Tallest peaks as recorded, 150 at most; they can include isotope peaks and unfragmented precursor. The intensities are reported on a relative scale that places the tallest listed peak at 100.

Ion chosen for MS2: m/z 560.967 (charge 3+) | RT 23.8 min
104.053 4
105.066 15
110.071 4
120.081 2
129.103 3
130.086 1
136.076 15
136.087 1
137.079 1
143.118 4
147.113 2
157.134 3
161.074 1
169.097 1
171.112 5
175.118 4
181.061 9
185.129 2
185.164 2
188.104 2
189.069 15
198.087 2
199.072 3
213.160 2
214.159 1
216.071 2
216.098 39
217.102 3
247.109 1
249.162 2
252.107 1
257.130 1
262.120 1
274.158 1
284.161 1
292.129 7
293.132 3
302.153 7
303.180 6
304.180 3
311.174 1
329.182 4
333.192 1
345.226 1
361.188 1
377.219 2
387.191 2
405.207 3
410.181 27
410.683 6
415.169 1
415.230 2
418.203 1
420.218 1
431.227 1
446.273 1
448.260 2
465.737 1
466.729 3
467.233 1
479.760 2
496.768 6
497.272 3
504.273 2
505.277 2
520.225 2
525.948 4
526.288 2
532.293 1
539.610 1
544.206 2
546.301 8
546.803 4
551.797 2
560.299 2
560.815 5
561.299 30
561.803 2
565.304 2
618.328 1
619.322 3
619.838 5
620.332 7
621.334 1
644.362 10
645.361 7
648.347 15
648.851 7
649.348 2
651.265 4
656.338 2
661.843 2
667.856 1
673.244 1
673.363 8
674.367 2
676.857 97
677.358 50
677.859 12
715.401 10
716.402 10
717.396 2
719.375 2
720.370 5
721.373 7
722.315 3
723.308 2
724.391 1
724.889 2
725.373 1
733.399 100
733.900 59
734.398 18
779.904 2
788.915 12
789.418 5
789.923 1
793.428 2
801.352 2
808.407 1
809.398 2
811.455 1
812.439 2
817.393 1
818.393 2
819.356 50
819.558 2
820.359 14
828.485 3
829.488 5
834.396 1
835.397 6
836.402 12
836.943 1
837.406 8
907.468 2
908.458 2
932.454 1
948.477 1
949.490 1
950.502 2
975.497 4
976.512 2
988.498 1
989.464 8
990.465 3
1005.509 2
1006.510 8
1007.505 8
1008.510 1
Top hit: SQLGGFVYRPGVSSAR
Estimated confidence: 0.99
Chemical formula: C74H117N23O22; Calculated monoisotopic mass: 1679.8744 Da; Cleavages seen: 10 of 15; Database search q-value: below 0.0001
Peak identities:
* 120.081 = imm. F
* 136.076 = imm. Y
* 137.079 = imm. Y isotope
* 143.118 = internal LG-CO
* 171.112 = internal LG
* 175.118 = y1
* 188.104 = a2
* 198.087 = b2-H2O
* 199.072 = b2-NH3
* 216.098 = b2
* 217.102 = b2 isotope
* 262.120 = internal GGF
* 311.174 = b3-H2O
* 329.182 = b3
* 333.192 = y3
* 361.188 = internal GGFV
* 420.218 = y4
* 496.768 = y9++
* 497.272 = y9++ isotope
* 546.301 = y10++
* 546.803 = y10++ isotope
* 619.838 = y11++
* 648.347 = y12++
* 648.851 = y12++ isotope
* 649.348 = y12++ 2nd isotope
* 656.338 = y7-NH3
* 667.856 = y13-H2O++
* 673.363 = y7
* 674.367 = y7 isotope
* 676.857 = y13++
* 677.358 = y13++ isotope
* 677.859 = y13++ 2nd isotope
* 724.391 = y14-H2O++
* 724.889 = y14-NH3++
* 733.399 = y14++
* 733.900 = y14++ isotope
* 734.398 = y14++ 2nd isotope
* 788.915 = y15-NH3++
* 789.418 = y15-NH3++ isotope
* 789.923 = y15-NH3++ 2nd isotope
* 811.455 = y8-H2O
* 812.439 = y8-NH3
* 835.397 = b8-NH3
* 975.497 = y9-NH3
Likely interfering peptide: MGLPAMDEEK, charge 2, m/z 560.76; its peaks: y1 147.113, b2 189.069, b3 302.153, y4 520.225, y5 651.265, y7 819.356, y9 989.464

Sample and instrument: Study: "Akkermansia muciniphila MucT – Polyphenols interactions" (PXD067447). Sample source (organism): Akkermansia muciniphila ATCC BAA-835. Digestion protease: trypsin. Instrument: Orbitrap Exploris 480 (fragmentation by HCD).